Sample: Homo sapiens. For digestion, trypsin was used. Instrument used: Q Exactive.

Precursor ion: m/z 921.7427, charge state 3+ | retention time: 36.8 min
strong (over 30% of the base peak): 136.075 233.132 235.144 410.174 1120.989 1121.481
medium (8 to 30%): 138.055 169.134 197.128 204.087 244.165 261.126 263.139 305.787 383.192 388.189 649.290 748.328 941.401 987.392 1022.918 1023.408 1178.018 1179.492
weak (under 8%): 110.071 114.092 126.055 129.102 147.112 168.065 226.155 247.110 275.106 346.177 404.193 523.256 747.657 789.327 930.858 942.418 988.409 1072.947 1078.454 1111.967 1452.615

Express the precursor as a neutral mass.
Applying (m/z − 1.00728) × 3 yields 2762.206 Da.

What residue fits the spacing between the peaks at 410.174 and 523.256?
The two peaks differ by 113.082; this matches leucine or isoleucine (L/I), residue mass 113.084.

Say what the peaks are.
immonium H: 110.07
y1-18: 129.10
immonium Y: 136.08
y1: 147.11
PV-28 internal: 169.13
PV internal: 197.13
y2-18: 226.16
M[+15.9949]L-28 internal: 233.13
a2: 235.14
y2: 244.17
VM[+15.9949] internal: 247.11
M[+15.9949]L internal: 261.13
b2: 263.14
b3-64: 346.18
PVAD internal: 383.19
y3: 404.19
b3: 410.17
b4: 523.26
y6: 649.29
y8: 941.40
y16^2+: 987.39
y17^2+: 1022.92
y9: 1078.45
y19-18^2+: 1111.97
y19^2+: 1120.99
b19-17^2+: 1121.48
y10: 1179.49
y12: 1452.62

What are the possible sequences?
YVM[+15.9949]LPVADQYDC[+57.0215]ITHYEGSTC[+57.0215]PK (prob. 99%)

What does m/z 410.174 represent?
m/z 410.174 is assigned as b3, that is, the first 3 residues (YVM), charge 1+.

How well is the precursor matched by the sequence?
Referenced to the computed m/z of 921.7415, the error is +1.3 ppm.

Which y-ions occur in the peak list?
y1, y2, y3, y6, y8, y9, y10, y12, y16, y17 and y19.